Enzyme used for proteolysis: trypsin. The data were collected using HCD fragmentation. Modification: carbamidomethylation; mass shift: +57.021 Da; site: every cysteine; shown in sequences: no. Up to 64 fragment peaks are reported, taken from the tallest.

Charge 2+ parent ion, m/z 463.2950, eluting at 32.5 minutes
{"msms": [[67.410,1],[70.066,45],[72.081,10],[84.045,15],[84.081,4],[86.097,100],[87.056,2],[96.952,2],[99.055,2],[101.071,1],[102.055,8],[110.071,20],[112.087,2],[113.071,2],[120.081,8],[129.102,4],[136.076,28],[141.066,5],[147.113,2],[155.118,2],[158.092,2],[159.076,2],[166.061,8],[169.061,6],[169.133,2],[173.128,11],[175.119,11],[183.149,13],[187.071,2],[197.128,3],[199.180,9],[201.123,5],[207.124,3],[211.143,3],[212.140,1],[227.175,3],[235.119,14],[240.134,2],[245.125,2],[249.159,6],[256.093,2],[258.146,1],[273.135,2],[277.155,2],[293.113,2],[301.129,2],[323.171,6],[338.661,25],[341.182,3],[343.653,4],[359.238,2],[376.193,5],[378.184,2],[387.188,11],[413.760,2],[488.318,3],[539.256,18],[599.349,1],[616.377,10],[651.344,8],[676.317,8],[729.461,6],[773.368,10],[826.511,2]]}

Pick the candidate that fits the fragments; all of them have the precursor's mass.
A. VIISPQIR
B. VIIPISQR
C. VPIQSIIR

Candidate C.

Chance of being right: 0.98
Peak assignments: 70.066 (imm(P)), 72.081 (imm(V)), 84.045 (imm(Q-17)), 86.097 (imm(L/I)), 101.071 (imm(Q)), 112.087 (imm(R-17)), 158.092 (y1-17), 169.133 (a2), 175.119 (y1), 197.128 (b2), 413.760 (y7^2), 488.318 (y4), 599.349 (y5-17), 616.377 (y5), 729.461 (y6), 826.511 (y7)
Probably mixed in: EGSLLLPHYNSR (3+, m/z 462.58): 187.071 (b2), 376.193 (y3), 387.188 (b4), 539.256 (y4), 676.317 (y5), 773.368 (y6)